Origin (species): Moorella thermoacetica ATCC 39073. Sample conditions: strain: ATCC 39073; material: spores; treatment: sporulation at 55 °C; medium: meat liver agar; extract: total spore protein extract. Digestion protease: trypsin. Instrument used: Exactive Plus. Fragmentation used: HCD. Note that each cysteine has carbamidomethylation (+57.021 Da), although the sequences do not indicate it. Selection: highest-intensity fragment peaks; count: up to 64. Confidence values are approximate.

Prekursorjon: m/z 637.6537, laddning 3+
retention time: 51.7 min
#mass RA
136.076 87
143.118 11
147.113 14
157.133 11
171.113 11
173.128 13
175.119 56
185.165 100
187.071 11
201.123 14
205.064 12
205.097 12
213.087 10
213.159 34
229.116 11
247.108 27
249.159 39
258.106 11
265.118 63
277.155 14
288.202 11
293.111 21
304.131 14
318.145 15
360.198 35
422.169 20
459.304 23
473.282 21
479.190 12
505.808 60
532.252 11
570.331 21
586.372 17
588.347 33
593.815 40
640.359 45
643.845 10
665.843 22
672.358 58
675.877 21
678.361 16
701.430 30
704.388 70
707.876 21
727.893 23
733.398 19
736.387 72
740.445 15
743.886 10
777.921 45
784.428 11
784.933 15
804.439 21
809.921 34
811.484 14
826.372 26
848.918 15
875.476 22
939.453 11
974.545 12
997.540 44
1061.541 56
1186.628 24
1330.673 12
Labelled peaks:
imm(Y): 136.076
y1: 175.119
a2: 265.118
b2: 293.111
b3-18: 422.169
b4-18: 479.190
y9(2+): 505.808
y10(2+): 570.331
y12-64(2+): 640.359
y11(2+): 643.845
y12(2+): 672.358
y13-64(2+): 675.877
y14-64(2+): 704.388
y13(2+): 707.876
y14(2+): 736.387
y15-64(2+): 777.921
y15(2+): 809.921
Best match: EYFGAGM(ox)EPEVAAIVRR 99%
Chemical formula: C84H131N23O26S; Calculated monoisotopic mass: 1909.9356 Da; Intensity explained: 42%; Bond coverage: 8 of 16; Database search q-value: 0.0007